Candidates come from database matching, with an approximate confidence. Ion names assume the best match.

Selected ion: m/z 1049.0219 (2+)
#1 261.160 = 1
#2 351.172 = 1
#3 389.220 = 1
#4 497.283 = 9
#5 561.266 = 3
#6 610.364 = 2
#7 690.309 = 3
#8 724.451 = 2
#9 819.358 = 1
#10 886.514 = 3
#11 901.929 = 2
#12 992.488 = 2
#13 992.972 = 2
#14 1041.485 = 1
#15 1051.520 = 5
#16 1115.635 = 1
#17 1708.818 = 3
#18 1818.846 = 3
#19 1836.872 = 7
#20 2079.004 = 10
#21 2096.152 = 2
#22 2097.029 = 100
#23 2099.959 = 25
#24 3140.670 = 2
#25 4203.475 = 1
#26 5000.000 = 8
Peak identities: y4 = 497.283, y5 = 610.364, y7 = 886.514, y9 = 1115.635, y14 = 1708.818, y16++ = 992.488, b2 = 261.160, b3 = 389.220, b5 = 561.266, b6 = 690.309, b7 = 819.358, b15 = 1836.872, b15-H2O = 1818.846, prec = 2097.029
Plausible peptides:
1. LFQGDEEYQTYLIHVNK, 99%
Calculated monoisotopic mass: 2096.0215 Da | Cleavages seen: 11 of 16 | Protein match: D-alanyl-D-alanine ligase-like protein (B3G457) | Location: 34-50 | Precursor neutral mass: 2096.029 Da

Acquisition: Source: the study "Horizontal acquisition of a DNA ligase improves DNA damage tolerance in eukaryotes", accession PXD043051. The specimen is from Adineta vaga. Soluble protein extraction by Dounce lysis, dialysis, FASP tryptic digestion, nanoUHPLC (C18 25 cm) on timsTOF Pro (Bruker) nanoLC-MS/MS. Recorded for this sample: material: whole animal soluble protein extract. Peptides were produced with trypsin as the protease. For these measurements the instrument was timsTOF Pro.